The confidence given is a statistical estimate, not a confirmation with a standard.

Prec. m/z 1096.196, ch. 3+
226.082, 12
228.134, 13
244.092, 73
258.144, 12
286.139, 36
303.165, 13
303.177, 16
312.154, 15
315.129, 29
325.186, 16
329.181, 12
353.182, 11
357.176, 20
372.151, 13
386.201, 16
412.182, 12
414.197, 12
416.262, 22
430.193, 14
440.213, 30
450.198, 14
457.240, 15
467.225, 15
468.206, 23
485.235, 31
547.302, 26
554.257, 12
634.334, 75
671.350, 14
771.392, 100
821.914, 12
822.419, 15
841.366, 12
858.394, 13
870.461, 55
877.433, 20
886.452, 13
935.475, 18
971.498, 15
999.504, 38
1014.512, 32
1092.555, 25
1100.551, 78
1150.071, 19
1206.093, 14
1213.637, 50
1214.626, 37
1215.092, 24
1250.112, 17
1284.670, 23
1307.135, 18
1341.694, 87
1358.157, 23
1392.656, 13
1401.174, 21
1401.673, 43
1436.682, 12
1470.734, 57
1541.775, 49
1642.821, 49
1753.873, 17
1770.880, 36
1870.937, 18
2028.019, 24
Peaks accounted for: y2 +QR (303.18), y3 +L (416.26), y4 +M (547.30), y5 +S (634.33), y6 +H (771.39), y6(2+) (386.20), y7 +V (870.46), y8 +E (999.50), y9 +T (1100.55), y10 +L (1213.64), y11 +A (1284.67), y12 +G (1341.69), y12(2+) (671.35), y13 +E (1470.73), y14 +A (1541.78), y15 +T (1642.82), y15(2+) (821.91), y16 +Q (1770.88), y17(2+) +V (935.48), y26(2+) (1358.16), y27(2+) +S (1401.67), b3 +GLD (286.14), y16-NH3(2+) (877.43), y27-H2O(2+) (1392.66), b9-NH3(2+) (414.20), a3 (258.14), VQ internal (228.13), QD internal (244.09), AQD internal (315.13), VQT internal (329.18), AQDG internal (372.15), QTAE internal (430.19), TEVH internal (467.23), y15(2+) iso1 (822.42)
Leading candidate: GLDKASSNAQDGVSSVQTAEGALTEVHSMLQR 0.90
Formula: C134H224N42O52S; Intensity explained: 68%; Cleavages seen: 19 of 31; Observed mass: 3285.566 Da

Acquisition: Digestion protease: trypsin. The instrument was Q Exactive, and the fragmentation method was HCD.